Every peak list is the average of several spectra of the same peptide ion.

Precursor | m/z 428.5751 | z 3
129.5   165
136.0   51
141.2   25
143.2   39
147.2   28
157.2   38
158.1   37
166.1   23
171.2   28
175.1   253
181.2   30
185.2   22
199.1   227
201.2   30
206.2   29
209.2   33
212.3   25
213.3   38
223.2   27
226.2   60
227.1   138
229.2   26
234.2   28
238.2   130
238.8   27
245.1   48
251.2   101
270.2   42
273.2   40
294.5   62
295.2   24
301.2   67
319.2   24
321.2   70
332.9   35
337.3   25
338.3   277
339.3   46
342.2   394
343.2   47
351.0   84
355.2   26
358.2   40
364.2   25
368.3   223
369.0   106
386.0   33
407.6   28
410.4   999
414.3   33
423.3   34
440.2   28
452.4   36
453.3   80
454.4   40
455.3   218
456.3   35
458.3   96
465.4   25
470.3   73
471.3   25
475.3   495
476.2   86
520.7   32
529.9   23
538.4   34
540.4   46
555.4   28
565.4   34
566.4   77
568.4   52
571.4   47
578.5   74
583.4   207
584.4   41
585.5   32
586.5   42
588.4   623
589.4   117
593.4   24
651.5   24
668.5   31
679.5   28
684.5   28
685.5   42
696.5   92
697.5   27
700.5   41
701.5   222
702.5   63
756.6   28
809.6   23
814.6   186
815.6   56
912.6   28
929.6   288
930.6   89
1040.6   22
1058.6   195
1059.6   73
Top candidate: KPEDLILHYR
Confidence: 99%
PTMs: none; Elemental formula: C59H94N16O16; Calculated monoisotopic mass: 1282.7034 Da; Stretches of unproven order: K1-P2
Fragment ions:
m/z 157.2: y1-H2O+
m/z 175.1: y1+
m/z 209.2: b2-NH3+
m/z 226.2: b2+
m/z 238.2: y3++
m/z 337.3: b3-H2O+
m/z 338.3: y2+
m/z 351.0: y5++
m/z 355.2: b3+
m/z 453.3: b4-NH3+
m/z 458.3: y3-NH3+
m/z 470.3: b4+
m/z 471.3: b4+ iso1
m/z 475.3: y3+
m/z 476.2: y3+ iso1
m/z 529.9: y8++
m/z 571.4: y4-NH3+
m/z 583.4: b5+
m/z 584.4: b5+ iso1
m/z 588.4: y4+
m/z 589.4: y4+ iso1
m/z 696.5: b6+
m/z 697.5: b6+ iso1
m/z 701.5: y5+
m/z 702.5: y5+ iso1
m/z 809.6: b7+
m/z 814.6: y6+
m/z 815.6: y6+ iso1
m/z 929.6: y7+
m/z 930.6: y7+ iso1
m/z 1058.6: y8+
m/z 1059.6: y8+ iso1

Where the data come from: Sampled organism(s): Zea mays. Tandem mass spectra were obtained by HCD. Fragment m/z values are accurate only to about 0.5.